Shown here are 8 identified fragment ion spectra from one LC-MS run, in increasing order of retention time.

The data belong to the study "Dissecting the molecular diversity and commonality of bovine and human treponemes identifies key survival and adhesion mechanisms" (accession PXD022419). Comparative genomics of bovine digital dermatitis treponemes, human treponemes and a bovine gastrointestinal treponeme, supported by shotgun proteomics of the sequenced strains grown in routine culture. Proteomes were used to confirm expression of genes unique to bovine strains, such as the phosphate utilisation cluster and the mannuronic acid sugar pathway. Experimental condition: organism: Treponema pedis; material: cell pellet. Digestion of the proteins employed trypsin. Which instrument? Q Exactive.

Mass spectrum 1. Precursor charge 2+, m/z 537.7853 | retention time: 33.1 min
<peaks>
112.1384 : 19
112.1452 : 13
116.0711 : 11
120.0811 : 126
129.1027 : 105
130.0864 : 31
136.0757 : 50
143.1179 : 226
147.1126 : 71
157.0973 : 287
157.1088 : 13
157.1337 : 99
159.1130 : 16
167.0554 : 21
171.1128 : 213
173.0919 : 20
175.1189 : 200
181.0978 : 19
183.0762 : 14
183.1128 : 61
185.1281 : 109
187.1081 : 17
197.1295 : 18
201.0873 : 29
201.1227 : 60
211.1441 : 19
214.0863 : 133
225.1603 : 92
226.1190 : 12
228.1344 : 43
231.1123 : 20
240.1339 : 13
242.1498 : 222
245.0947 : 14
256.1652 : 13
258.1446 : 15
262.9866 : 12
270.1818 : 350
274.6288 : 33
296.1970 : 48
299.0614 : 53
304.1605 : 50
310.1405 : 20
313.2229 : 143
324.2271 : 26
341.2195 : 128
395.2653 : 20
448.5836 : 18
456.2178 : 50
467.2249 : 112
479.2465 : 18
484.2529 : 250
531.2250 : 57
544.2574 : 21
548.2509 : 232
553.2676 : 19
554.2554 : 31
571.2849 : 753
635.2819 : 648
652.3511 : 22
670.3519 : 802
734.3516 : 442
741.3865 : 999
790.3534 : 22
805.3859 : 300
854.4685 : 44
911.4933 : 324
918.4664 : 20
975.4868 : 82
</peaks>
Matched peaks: 175.1189 (y1 +R) | 304.1605 (y2 +E) | 805.3859 (y7) | 918.4664 (y8 +L) | 975.4868 (y9 +G) | 157.0973 (b2 +VG) | 270.1818 (b3 +L) | 157.1088 (y1-18) | 479.2465 (y9-18^2+) | 129.1027 (a2)
ID: VGLSVSPMER, probability 0.95

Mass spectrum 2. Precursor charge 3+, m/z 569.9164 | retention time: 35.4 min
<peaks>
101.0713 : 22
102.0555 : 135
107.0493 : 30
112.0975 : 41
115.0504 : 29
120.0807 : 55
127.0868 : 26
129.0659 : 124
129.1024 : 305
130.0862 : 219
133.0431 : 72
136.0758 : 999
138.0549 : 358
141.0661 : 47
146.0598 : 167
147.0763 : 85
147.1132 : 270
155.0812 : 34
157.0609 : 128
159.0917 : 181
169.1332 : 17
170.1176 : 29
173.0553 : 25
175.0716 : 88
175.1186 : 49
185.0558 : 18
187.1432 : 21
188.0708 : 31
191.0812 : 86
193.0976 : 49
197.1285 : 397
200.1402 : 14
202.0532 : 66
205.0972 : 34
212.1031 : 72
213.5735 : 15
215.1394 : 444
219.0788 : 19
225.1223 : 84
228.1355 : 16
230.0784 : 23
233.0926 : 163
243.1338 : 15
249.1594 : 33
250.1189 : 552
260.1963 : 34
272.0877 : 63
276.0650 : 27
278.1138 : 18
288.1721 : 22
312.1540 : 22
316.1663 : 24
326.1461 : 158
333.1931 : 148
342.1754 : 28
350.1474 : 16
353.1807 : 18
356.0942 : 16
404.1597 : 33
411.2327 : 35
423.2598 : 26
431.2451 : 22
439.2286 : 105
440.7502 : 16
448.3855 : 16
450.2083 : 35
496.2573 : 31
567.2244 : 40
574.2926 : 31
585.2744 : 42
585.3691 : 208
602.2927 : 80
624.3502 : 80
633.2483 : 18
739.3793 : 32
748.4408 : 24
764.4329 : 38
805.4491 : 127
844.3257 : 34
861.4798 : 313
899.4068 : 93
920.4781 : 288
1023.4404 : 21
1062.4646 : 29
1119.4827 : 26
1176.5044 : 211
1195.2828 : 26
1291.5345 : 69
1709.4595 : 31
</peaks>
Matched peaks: 147.1132 (y1 +K) | 333.1931 (y2 +W) | 496.2573 (y3 +Y) | 624.3502 (y4 +K) | 739.3793 (y5 +D) | 899.4068 (y6 +C(+57.02)) | 450.2083 (y6^2+) | 1062.4646 (y7 +Y) | 1119.4827 (y8 +G) | 1176.5044 (y9 +G) | 1291.5345 (y10 +D) | 243.1338 (b2 +EL) | 129.1024 (y1-18) | 130.0862 (y1-17) | 316.1663 (y2-17) | 225.1223 (b2-18) | 312.1540 (b3-18) | 102.0555 (a1) | 215.1394 (a2) | 230.0784 (DGG internal) | 278.1138 (GGY internal) | 404.1597 (C(+57.02)DK internal) | 567.2244 (YC(+57.02)DK internal) | 133.0431 (immonium C(cam)) | 136.0758 (immonium Y) | 159.0917 (immonium W)
ID: ELSSDGGYC(+57.02)DKYWK, probability 0.99

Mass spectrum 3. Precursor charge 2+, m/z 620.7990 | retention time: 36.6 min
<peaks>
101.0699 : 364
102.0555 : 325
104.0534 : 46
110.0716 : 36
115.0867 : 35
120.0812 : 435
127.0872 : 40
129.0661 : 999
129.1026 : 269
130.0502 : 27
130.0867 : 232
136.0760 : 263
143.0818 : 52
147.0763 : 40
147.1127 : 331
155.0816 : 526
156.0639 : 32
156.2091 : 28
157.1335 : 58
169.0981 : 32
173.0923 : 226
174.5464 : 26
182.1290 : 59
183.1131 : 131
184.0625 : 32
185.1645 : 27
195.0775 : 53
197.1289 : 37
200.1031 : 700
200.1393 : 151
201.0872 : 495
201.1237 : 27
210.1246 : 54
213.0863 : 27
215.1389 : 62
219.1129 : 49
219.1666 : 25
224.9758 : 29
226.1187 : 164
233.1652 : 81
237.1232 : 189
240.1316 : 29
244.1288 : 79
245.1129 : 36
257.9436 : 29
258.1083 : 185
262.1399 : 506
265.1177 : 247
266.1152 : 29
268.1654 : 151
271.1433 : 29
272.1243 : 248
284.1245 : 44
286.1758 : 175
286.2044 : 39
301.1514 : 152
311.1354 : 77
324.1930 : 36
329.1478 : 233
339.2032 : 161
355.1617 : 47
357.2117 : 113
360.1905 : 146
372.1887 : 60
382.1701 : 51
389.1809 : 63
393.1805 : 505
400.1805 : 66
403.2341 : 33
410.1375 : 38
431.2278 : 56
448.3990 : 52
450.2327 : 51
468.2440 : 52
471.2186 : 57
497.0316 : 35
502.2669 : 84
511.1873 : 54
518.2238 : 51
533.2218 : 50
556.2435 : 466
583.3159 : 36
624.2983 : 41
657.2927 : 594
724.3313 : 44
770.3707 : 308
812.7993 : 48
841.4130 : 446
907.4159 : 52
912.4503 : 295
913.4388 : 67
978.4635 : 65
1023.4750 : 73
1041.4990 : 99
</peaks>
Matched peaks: 147.1127 (y1 +K) | 262.1399 (y2 +D) | 393.1805 (y3 +M) | 556.2435 (y4 +Y) | 657.2927 (y5 +T) | 770.3707 (y6 +I) | 841.4130 (y7 +A) | 912.4503 (y8 +A) | 1041.4990 (y9 +E) | 129.0661 (b2 +AG) | 200.1031 (b3 +A) | 329.1478 (b4 +E) | 400.1805 (b5 +A) | 471.2186 (b6 +A) | 129.1026 (y1-18) | 130.0867 (y1-17) | 244.1288 (y2-18) | 245.1129 (y2-17) | 1023.4750 (y9-18) | 311.1354 (b4-18) | 382.1701 (b5-18) | 101.0699 (a2) | 301.1514 (a4) | 372.1887 (a5) | 115.0867 (AA-28 internal) | 143.0818 (AA internal) | 173.0923 (AE-28 internal) | 197.1289 (IT-18 internal) | 201.0872 (AE internal) | 215.1389 (IT internal) | 237.1232 (TY-28 internal) | 258.1083 (GAE internal) | 265.1177 (TY internal) | 268.1654 (AIT-18 internal) | 272.1243 (AEA internal) | 286.1758 (AIT internal) | 357.2117 (AAIT internal) | 410.1375 (YMD internal) | 511.1873 (TYMD internal) | 102.0555 (immonium E) | 104.0534 (immonium M) | 136.0760 (immonium Y)
ID: AGAEAAITYMDK, probability 0.99

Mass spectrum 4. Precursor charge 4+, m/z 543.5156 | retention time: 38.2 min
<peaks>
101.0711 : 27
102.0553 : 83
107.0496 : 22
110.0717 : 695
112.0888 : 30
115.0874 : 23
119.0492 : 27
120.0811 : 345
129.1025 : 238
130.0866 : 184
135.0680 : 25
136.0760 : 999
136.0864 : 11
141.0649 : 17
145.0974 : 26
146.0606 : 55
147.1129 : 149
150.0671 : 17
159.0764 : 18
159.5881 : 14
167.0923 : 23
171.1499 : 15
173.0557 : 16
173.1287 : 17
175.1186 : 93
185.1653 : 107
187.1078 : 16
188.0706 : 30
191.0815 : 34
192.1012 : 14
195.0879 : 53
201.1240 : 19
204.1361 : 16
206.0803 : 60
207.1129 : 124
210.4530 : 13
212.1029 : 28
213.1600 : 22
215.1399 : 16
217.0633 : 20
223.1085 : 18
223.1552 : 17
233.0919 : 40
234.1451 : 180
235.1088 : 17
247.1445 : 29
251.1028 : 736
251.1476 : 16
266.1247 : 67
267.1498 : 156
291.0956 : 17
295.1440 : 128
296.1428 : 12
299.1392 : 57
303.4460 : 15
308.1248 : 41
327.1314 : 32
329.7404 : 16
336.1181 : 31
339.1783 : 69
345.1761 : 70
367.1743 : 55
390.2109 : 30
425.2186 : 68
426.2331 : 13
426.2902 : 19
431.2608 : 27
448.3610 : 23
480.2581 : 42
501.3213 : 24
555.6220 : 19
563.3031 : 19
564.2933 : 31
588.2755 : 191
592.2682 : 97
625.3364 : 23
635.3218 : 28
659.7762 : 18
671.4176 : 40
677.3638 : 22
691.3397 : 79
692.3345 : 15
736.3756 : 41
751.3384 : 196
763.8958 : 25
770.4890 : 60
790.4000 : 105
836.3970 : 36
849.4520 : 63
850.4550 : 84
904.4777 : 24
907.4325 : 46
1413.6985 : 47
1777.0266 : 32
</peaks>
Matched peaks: 147.1129 (y1 +K) | 234.1451 (y2 +S) | 563.3031 (y5 +TVE) | 836.3970 (y8 +SAD) | 907.4325 (y9 +A) | 1413.6985 (y14) | 763.8958 (y15^2+ +L) | 129.1025 (y1-18) | 130.0866 (y1-17) | 345.1761 (y3-18) | 251.1028 (a2) | 141.0649 (AS-18 internal) | 159.0764 (AS internal) | 167.0923 (GH-28 internal) | 173.1287 (TV-28 internal) | 195.0879 (GH internal) | 201.1240 (TV internal) | 266.1247 (AGH internal) | 367.1743 (TAGH internal) | 101.0711 (immonium Q) | 102.0553 (immonium E) | 110.0717 (immonium H) | 136.0760 (immonium Y)
ID: DYTAGHLQGAIHASADTVESK, probability 0.90

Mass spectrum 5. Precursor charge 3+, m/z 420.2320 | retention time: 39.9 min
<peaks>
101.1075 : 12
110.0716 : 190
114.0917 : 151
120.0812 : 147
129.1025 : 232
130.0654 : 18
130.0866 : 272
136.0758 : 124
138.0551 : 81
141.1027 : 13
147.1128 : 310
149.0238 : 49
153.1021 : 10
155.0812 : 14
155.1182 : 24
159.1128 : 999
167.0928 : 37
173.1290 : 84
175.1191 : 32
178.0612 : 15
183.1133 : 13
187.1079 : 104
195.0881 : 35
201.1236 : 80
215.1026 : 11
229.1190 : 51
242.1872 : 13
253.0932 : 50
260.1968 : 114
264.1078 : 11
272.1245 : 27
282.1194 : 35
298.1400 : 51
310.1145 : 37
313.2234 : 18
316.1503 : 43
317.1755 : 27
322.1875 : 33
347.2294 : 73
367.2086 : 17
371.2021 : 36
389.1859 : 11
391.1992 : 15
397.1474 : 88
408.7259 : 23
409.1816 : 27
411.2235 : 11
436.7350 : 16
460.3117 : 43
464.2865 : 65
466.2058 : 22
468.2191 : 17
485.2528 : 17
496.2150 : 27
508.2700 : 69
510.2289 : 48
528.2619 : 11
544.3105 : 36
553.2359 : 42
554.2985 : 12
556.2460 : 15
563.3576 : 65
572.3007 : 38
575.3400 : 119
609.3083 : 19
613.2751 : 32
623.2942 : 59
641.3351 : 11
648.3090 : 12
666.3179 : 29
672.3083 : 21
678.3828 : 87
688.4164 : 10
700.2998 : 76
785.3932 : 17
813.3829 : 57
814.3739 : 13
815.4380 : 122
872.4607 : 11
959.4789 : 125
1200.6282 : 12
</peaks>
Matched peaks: 147.1128 (y1 +K) | 260.1968 (y2 +I) | 464.2865 (y4 +GF) | 563.3576 (y5 +V) | 678.3828 (y6 +D) | 815.4380 (y7 +H) | 872.4607 (y8 +G) | 436.7350 (y8^2+) | 187.1079 (b2 +SV) | 129.1025 (y1-18) | 130.0866 (y1-17) | 159.1128 (a2) | 167.0928 (GH-28 internal) | 173.1290 (LS-28 internal) | 183.1133 (LS-18 internal) | 195.0881 (GH internal) | 201.1236 (LS internal) | 215.1026 (DV internal) | 253.0932 (HD internal) | 264.1078 (SGH-18 internal) | 272.1245 (DVG internal) | 282.1194 (SGH internal) | 310.1145 (GHD internal) | 397.1474 (SGHD internal) | 409.1816 (GHDV internal) | 101.1075 (immonium K) | 110.0716 (immonium H) | 120.0812 (immonium F)
ID: SVLSGHDVGFIK, probability 0.99
Probably mixed in: KIADGSLDLSIK, 3+, precursor 420.58. Ions: 242.1872 (b2) | 313.2234 (b3) | 347.2294 (y3) | 460.3117 (y4) | 572.3007 (b6) | 575.3400 (y5)

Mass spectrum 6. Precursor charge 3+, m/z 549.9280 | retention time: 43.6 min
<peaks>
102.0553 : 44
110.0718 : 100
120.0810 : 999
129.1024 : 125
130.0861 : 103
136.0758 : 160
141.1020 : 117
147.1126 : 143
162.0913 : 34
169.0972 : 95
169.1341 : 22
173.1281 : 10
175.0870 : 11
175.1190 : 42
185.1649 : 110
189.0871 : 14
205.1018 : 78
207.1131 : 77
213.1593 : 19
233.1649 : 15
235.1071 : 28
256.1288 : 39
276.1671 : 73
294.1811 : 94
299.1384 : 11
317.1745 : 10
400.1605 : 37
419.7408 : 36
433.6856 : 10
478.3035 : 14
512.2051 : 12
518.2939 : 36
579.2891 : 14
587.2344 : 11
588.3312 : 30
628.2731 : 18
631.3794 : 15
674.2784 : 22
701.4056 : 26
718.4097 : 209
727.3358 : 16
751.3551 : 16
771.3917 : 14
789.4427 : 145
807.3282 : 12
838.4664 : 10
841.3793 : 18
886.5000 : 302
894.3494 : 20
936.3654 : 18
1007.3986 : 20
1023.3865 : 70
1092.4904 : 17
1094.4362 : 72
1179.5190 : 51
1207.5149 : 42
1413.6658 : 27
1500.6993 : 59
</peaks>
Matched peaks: 147.1126 (y1 +K) | 294.1811 (y2 +F) | 478.3035 (y4 +AL) | 1413.6658 (y12) | 1500.6993 (y13 +S) | 235.1071 (b2 +FS) | 129.1024 (y1-18) | 130.0861 (y1-17) | 207.1131 (a2) | 102.0553 (immonium E) | 120.0810 (immonium F) | 136.0758 (immonium Y)
ID: FSEERGDGYEALFK, probability 0.90
Probably mixed in: DFHIDVNIK, 2+, precursor 550.79. Ions: 400.1605 (b3) | 588.3312 (y5) | 628.2731 (b5) | 727.3358 (b6) | 841.3793 (b7)

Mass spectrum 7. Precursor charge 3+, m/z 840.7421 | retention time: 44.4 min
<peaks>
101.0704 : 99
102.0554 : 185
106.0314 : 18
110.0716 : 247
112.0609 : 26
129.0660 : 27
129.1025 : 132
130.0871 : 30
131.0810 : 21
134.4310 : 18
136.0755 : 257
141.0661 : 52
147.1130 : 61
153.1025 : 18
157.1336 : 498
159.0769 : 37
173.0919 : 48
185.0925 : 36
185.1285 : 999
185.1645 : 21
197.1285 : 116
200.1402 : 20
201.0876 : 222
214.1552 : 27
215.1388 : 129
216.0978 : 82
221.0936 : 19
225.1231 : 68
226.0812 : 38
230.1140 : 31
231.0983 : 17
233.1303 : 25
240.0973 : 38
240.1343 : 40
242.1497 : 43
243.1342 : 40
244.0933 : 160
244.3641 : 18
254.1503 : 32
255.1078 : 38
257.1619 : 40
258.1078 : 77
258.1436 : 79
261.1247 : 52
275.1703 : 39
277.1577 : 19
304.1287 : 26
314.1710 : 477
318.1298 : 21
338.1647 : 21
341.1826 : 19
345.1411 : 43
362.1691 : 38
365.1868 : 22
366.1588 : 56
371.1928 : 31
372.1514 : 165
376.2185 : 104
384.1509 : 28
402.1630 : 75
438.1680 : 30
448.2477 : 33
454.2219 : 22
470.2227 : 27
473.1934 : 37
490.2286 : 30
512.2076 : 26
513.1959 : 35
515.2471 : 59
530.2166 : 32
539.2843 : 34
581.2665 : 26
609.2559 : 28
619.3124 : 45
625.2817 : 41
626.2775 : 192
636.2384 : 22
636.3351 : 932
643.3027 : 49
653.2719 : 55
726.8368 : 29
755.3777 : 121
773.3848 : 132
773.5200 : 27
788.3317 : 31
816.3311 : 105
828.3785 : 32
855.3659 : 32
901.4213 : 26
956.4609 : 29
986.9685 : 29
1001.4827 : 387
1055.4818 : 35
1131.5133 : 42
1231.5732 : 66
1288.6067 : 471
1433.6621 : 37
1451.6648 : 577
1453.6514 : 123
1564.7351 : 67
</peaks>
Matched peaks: 147.1130 (y1 +K) | 275.1703 (y2 +Q) | 376.2185 (y3 +T) | 539.2843 (y4 +Y) | 636.3351 (y5 +P) | 773.3848 (y6 +H) | 1001.4827 (y8 +PM) | 1231.5732 (y10 +TE) | 1288.6067 (y11 +G) | 1451.6648 (y12 +Y) | 1564.7351 (y13 +I) | 185.1285 (b2 +IA) | 314.1710 (b3 +E) | 956.4609 (b9) | 129.1025 (y1-18) | 130.0871 (y1-17) | 257.1619 (y2-18) | 258.1436 (y2-17) | 619.3124 (y5-17) | 755.3777 (y6-18) | 1433.6621 (y12-18) | 157.1336 (a2) | 131.0810 (GT-28 internal) | 141.0661 (GT-18 internal) | 159.0769 (GT internal) | 173.0919 (AE-28 internal) | 201.0876 (AE internal) | 214.1552 (QI-28 internal) | 215.1388 (EL-28 internal) | 216.0978 (TN internal) | 221.0936 (YG internal) | 225.1231 (EL-18 internal) | 226.0812 (NE-18 internal) | 230.1140 (TQ internal) | 231.0983 (TE internal) | 233.1303 (PY-28 internal) | 240.0973 (EQ-18 internal) | 242.1497 (QI internal) | 243.1342 (EL internal) | 244.0933 (NE internal) | 258.1078 (EQ internal) | 261.1247 (PY internal) | 345.1411 (TNE internal) | 362.1691 (PYT internal) | 366.1588 (PMH internal) | 371.1928 (EQI internal) | 372.1514 (NEQ internal) | 402.1630 (GTNE internal) | 490.2286 (PYTQ internal) | 626.2775 (PMHPY internal) | 101.0704 (immonium Q) | 102.0554 (immonium E) | 110.0716 (immonium H) | 136.0755 (immonium Y)
ID: IAELGTNEQIYGTEPMHPYTQK, probability 0.99

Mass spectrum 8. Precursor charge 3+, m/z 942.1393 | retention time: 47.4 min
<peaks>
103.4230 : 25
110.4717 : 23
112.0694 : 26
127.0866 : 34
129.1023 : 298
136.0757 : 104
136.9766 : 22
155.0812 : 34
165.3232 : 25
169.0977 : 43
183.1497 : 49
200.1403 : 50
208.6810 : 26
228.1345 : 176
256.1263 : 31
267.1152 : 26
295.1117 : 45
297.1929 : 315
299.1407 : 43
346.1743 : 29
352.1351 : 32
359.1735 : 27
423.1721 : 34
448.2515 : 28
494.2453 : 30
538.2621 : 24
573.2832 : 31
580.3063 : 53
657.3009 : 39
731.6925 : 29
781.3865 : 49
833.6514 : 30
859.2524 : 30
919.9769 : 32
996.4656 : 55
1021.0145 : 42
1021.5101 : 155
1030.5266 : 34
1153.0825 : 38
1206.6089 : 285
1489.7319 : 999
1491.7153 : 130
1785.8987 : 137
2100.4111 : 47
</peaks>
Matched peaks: 781.3865 (y7) | 996.4656 (y10 +GSA) | 1206.6089 (y12 +PI) | 1785.8987 (y18) | 1021.0145 (y21^2+ +GPT) | 228.1345 (b3 +GAV) | 359.1735 (b4 +M) | 1489.7319 (b15) | 200.1403 (a3) | 127.0866 (GP-28 internal) | 155.0812 (GP internal) | 169.0977 (PA internal) | 256.1263 (GPT internal) | 267.1152 (MY-28 internal) | 295.1117 (MY internal) | 297.1929 (PAK internal) | 580.3063 (PAKPGE internal) | 136.0757 (immonium Y)
ID: GAVMYYVGPTPAKPGEPIGSAGPTTSYR, probability 0.90